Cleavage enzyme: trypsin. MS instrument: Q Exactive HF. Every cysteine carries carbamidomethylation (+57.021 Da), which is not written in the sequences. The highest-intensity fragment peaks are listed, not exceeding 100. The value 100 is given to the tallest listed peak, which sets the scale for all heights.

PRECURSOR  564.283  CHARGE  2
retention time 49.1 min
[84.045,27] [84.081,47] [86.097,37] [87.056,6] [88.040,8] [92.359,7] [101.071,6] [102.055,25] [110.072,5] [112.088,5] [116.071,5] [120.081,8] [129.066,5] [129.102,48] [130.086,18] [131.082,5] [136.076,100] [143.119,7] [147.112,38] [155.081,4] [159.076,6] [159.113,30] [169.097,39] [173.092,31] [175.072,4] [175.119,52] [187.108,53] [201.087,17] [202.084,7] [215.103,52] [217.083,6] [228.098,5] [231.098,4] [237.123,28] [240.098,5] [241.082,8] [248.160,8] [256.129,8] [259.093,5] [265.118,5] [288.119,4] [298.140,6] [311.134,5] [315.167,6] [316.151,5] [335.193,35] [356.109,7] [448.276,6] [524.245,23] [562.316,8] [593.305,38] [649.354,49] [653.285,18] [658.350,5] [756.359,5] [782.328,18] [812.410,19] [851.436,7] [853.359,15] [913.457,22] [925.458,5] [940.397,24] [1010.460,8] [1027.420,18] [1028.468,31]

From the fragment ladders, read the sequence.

A precursor at m/z 564.283 with charge 2+ means a neutral mass of 1126.551 Da.

y ions in order from the C-terminus, measured from water plus a proton (19.018):
y1 147.112: +128.094 = K
y2 248.160: +101.048 = T
y3 335.193: +87.033 = S
y4 448.276: +113.083 = L/I
y5 562.316: +114.040 = N
y6 649.354: +87.038 = S
y7 812.410: +163.056 = Y
y8 913.457: +101.047 = T
From the end of the y ladder to the whole peptide (MH+): 214.10 = a gap that could be D + V

Start at 1.007 (a proton) and follow the b series from the N-terminus:
b2 215.103: +214.096 = a gap that could be D + V
b3 316.151: +101.048 = T

Together the steps give {214.096}TYSNLSTK, with each open stretch written as its mass. Read L as L or I.

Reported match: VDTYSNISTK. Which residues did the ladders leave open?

214.096 = VD (calculated 214.095)
Total: 1126.551 Da calculated, 1126.551 Da from the precursor.

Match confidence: 99%
Marked peaks: Y immonium at 136.076, a2 at 187.108, b2 at 215.103, y6 at 649.354, y1-H2O at 129.102, K-NH3 immonium at 84.081, y1 at 147.112, L/I immonium at 86.097, y3 at 335.193, y8 at 913.457, y7 at 812.410, y1-NH3 at 130.086, y5 at 562.316, y9-H2O at 1010.460, y2 at 248.160, D immonium at 88.040, SNI internal at 315.167, N immonium at 87.056, b3-H2O at 298.140, y4 at 448.276, b3 at 316.151
Probably mixed in: VSSAEESFDR/2 at m/z 563.75, with y1 at 175.119, y4 at 524.245, y5 at 653.285, y6 at 782.328, y8 at 940.397